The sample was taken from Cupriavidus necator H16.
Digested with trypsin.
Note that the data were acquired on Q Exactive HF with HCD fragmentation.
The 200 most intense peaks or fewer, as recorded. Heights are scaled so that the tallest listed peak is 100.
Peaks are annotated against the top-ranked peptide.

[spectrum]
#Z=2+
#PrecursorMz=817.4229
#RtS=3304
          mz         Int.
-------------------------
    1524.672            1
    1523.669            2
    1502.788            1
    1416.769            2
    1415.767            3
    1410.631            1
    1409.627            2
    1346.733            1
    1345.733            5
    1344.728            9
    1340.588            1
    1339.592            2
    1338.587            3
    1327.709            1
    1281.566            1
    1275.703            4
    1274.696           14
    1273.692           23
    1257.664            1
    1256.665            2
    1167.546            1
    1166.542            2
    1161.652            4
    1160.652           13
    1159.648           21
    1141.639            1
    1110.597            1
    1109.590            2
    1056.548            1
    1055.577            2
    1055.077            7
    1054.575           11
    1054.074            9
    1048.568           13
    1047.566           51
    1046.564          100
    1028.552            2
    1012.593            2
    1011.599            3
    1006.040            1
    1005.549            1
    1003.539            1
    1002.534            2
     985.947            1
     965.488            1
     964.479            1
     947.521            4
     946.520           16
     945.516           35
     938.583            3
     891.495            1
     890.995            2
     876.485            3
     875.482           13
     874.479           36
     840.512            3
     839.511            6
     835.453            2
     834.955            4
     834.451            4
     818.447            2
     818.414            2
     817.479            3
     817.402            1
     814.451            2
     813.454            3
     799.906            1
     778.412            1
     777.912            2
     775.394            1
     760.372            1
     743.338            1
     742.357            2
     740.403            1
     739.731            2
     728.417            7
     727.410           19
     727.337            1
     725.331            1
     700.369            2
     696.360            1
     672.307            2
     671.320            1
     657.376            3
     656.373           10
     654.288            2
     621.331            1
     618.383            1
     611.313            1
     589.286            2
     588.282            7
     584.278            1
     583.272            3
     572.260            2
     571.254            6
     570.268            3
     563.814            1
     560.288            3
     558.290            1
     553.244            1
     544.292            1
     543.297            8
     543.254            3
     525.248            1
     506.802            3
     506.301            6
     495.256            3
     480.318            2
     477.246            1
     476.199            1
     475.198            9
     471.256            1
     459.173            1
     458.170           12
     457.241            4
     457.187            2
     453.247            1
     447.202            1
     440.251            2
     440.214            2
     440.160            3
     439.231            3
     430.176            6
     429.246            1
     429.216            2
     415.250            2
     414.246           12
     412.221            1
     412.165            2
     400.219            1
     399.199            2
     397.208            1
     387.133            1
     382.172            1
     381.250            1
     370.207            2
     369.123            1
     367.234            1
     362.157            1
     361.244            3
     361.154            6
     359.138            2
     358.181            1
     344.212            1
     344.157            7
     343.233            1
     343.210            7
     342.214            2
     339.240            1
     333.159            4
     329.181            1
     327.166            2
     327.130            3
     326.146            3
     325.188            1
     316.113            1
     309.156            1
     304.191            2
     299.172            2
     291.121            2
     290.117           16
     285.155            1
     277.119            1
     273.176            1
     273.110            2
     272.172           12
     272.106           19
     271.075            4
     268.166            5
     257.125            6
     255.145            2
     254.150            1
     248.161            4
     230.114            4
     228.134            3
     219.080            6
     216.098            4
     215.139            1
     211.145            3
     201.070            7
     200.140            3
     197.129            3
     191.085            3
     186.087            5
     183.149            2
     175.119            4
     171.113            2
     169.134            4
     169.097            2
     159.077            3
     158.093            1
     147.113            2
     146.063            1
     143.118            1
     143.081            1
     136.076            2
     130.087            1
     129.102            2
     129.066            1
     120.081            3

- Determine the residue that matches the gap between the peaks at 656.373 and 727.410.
  The gap comes to 71.037. The residue that fits is alanine (A), residue mass 71.037.

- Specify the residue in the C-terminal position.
  Residue: arginine (R).

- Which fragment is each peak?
  120.081,imm F
143.081,int. AA
158.093,y1-NH3
159.077,int. SA
169.097,int. AP
175.119,y1
186.087,int. AN
191.085,a2
197.129,int. IT-H2O
200.140,int. NI-CO
201.070,b2-H2O
215.139,int. IT
219.080,b2
228.134,int. NI
230.114,int. SAA
255.145,y2-NH3
257.125,int. AAN
272.106,b3-H2O
272.172,y2
273.110,b3-H2O isotope
273.176,y2 isotope
290.117,b3
291.121,b3 isotope
299.172,int. ANI
329.181,int. NIT
333.159,a4
343.210,y3
344.157,int. SAAN
344.212,y3 isotope
361.154,b4
362.157,b4 isotope
370.207,int. AANI
400.219,int. ANIT
414.246,y4
415.250,y4 isotope
447.202,a5
457.187,b5-H2O
458.170,b5-NH3
459.173,b5-NH3 isotope
475.198,b5
476.199,b5 isotope
560.288,a6
570.268,b6-H2O
571.254,b6-NH3
572.260,b6-NH3 isotope
588.282,b6
589.286,b6 isotope
656.373,y6
657.376,y6 isotope
671.320,b7-H2O
672.307,b7-NH3
727.410,y7
728.417,y7 isotope
742.357,b8-H2O
743.338,b8-NH3
760.372,b8
874.479,y8
875.482,y8 isotope
876.485,y8 2nd isotope
945.516,y9
946.520,y9 isotope
947.521,y9 2nd isotope
1028.552,y10-H2O
1046.564,y10
1047.566,y10 isotope
1048.568,y10 2nd isotope
1141.639,y11-H2O
1159.648,y11
1160.652,y11 isotope
1161.652,y11 2nd isotope
1256.665,y12-NH3
1257.664,y12-NH3 isotope
1273.692,y12
1274.696,y12 isotope
1275.703,y12 2nd isotope
1327.709,y13-NH3
1344.728,y13
1345.733,y13 isotope
1346.733,y13 2nd isotope
1415.767,y14
1416.769,y14 isotope
1502.788,y15

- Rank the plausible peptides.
  MSAANITAFALEAAPR (confidence 0.99)